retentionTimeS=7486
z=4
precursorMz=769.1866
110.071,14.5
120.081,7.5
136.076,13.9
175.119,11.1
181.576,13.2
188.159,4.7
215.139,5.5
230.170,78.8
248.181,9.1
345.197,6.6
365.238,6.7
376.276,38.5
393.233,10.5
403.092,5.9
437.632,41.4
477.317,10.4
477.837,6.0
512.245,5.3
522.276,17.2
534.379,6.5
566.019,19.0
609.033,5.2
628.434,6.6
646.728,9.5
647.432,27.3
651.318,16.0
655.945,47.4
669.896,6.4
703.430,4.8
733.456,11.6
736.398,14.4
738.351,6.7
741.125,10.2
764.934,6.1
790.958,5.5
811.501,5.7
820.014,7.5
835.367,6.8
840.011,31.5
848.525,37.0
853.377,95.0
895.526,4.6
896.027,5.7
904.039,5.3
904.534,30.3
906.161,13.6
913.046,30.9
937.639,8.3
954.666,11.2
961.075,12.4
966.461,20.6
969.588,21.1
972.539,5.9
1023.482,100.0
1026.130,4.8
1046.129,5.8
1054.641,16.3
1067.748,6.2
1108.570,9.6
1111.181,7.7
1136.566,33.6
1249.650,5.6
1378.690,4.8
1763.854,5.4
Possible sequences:
#1 (tmt)-YEESDLGLLEGGVGDSRLPLVLRK(tmt), 99%
PTMs: a TMT 6/10/11-plex tag on the N-terminus and a TMT 6/10/11-plex tag on K24; Chemical formula: C131[13C]8H231N33[15N]2O42; Calculated mass: 3072.7225 Da; Error: -1.7 ppm; Matched intensity: 86%; Bond coverage: 15 of 23; From protein: Actin-histidine N-methyltransferase (Setd3, Q91WC0); Organism: Mus musculus; Measured neutral mass: 3072.717 Da; Residues the ladder does not order: G12-D15, S16-R17, P19-R23
Peak annotations:
m/z 136.076: imm. Y
m/z 230.170: tag ion
m/z 365.238: a1
m/z 376.276: y1
m/z 393.233: b1
m/z 437.632: y9+++
m/z 477.837: y6++
m/z 522.276: b2
m/z 534.379: y7++
m/z 566.019: y14+++
m/z 609.033: y15+++
m/z 628.434: y3-NH3
m/z 646.728: y16+++
m/z 647.432: y9-NH3++
m/z 651.318: b3
m/z 655.945: y9++
m/z 703.430: y18+++
m/z 733.456: y11-NH3++
m/z 738.351: b4
m/z 741.125: y19+++
m/z 764.934: parent-NH3++++
m/z 811.501: y13-NH3++
m/z 820.014: y13++
m/z 835.367: b5-H2O
m/z 840.011: y14-NH3++
m/z 848.525: y14++
m/z 853.377: b5
m/z 904.039: y15-H2O++
m/z 904.534: y15-NH3++
m/z 913.046: y15++
m/z 937.639: y6-NH3
m/z 954.666: y6
m/z 961.075: y16-NH3++
m/z 966.461: b6
m/z 969.588: y16++
m/z 1023.482: b7
m/z 1026.130: y17++
m/z 1046.129: y18-NH3++
m/z 1054.641: y18++
m/z 1067.748: y7
m/z 1108.570: a8
m/z 1111.181: y19++
m/z 1136.566: b8
m/z 1249.650: b9
m/z 1378.690: b10
m/z 1763.854: b15

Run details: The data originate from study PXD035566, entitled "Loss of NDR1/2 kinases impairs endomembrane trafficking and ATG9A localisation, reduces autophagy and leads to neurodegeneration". Organism(s): Mus musculus. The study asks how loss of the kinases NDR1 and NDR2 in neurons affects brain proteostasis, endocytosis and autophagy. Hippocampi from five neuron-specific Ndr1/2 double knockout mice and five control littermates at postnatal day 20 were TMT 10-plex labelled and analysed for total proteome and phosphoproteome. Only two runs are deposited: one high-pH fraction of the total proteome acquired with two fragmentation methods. Experimental condition: strain: C57BL/6J background; material: hippocampus; time: postnatal day 20; extract: total proteome (phospho-enrichment flow-through), high-pH reversed-phase fraction; tmt mix: 5 control and 5 Ndr1/2 double knockout hippocampi; fraction: high-pH fraction 4. enzyme=trypsin. Recorded with HCD fragmentation (instrument: Orbitrap Eclipse).